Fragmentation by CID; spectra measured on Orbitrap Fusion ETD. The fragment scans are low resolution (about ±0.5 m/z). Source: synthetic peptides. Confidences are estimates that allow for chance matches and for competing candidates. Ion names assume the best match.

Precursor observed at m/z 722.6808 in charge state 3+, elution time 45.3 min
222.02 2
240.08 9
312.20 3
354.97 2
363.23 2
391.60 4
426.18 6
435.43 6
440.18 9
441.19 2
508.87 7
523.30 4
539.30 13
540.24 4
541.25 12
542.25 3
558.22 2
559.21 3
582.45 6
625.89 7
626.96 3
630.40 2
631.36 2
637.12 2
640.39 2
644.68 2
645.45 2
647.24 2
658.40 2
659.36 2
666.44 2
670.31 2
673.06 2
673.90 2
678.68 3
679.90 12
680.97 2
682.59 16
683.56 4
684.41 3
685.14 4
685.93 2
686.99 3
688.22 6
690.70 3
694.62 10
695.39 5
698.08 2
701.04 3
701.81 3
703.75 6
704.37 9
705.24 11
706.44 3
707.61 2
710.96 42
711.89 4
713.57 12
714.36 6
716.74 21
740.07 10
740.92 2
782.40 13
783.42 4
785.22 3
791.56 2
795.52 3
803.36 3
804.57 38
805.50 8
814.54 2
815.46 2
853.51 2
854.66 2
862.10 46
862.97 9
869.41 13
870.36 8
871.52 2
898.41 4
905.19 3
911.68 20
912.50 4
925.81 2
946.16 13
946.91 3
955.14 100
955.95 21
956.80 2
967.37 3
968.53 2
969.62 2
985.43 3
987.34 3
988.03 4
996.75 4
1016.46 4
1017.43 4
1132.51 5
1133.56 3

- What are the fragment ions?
  240.08: b2-H2O
312.20: y2
440.18: y3
441.19: y3 iso1
539.30: y4
540.24: y4 iso1
541.25: b5-H2O
559.21: b5
679.90: y17+++
682.59: y11++
688.22: b6
716.74: precursor-H2O+++
740.07: y12++
782.40: y6
783.42: y6 iso1
803.36: b7
804.57: y13++
862.10: y14++
869.41: y7
870.36: y7 iso1
911.68: y15++
946.16: y16-H2O++
955.14: y16++
1016.46: y8

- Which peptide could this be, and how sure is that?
  1. EKSVDEDLSFFSGWVQHR [99%]

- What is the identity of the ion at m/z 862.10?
  The ion observed at m/z 862.10 is y14++. It represents the last 14 residues (DEDLSFFSGWVQHR), charge 2+.

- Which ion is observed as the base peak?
  The signal at m/z 955.14 is annotated y16++: the last 16 residues (SVDEDLSFFSGWVQHR), charge 2+.

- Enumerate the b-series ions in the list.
  b5, b6 and b7.

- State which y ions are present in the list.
  y2, y3, y4, y6, y7, y8, y11, y12, y13, y14, y15, y16 and y17.